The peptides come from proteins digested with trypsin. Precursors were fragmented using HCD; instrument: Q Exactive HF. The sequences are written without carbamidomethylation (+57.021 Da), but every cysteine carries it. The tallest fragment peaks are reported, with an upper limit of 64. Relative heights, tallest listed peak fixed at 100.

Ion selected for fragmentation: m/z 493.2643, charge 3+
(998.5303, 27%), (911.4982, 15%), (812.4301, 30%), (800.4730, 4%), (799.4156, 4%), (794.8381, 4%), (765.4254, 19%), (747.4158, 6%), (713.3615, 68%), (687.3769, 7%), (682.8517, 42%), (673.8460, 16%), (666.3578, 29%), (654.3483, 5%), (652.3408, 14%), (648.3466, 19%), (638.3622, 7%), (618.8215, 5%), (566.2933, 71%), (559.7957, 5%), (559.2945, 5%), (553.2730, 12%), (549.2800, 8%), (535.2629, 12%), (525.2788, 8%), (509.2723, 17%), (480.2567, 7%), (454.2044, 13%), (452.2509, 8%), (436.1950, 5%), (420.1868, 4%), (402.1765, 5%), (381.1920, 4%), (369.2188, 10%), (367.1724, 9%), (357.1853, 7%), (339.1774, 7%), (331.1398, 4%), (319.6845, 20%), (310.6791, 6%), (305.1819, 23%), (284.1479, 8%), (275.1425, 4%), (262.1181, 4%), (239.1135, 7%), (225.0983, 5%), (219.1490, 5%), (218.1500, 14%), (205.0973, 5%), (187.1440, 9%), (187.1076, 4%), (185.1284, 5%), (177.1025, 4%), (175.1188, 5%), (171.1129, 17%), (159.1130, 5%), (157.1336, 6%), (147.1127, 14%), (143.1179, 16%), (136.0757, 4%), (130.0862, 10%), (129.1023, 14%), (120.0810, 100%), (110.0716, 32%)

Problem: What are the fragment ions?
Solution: 147.1127 -> y1+, 218.1500 -> y2+, 305.1819 -> y3+, 452.2509 -> y4+, 509.2723 -> y5+, 566.2933 -> y6+, 713.3615 -> y7+, 357.1853 -> y7++, 812.4301 -> y8+, 911.4982 -> y9+, 998.5303 -> y10+, 618.8215 -> y12++, 682.8517 -> y14++, 171.1129 -> b2+, 480.2567 -> b5+, 284.1479 -> b6++, 666.3578 -> b7+, 765.4254 -> b8+, 129.1023 -> y1-H2O+, 130.0862 -> y1-NH3+, 559.2945 -> y11-H2O++, 673.8460 -> y14-H2O++, 549.2800 -> b6-H2O+, 275.1425 -> b6-H2O++, 648.3466 -> b7-H2O+, 747.4158 -> b8-H2O+, 143.1179 -> a2+, 638.3622 -> a7+, 159.1130 -> int(SV-CO), 177.1025 -> int(FG-CO), 187.1076 -> int(SV), 205.0973 -> int(FG), 225.0983 -> int(HS), 239.1135 -> int(TH), 262.1181 -> int(FGG), 367.1724 -> int(GATH), 110.0716 -> immonium H, 120.0810 -> immonium F, 559.7957 -> y11-H2O++ isotope

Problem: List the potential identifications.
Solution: LGATHSVVFGGFSAK (99%)

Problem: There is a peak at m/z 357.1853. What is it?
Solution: The ion y7++ accounts for m/z 357.1853: the last 7 residues (FGGFSAK), charge 2+.

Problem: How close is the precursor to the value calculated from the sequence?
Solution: That is an error of -1.0 ppm, since the calculated m/z is 493.2648.

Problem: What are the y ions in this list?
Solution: y1, y2, y3, y4, y5, y6, y7, y8, y9, y10, y12 and y14.

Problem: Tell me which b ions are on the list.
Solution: b2, b5, b6, b7 and b8.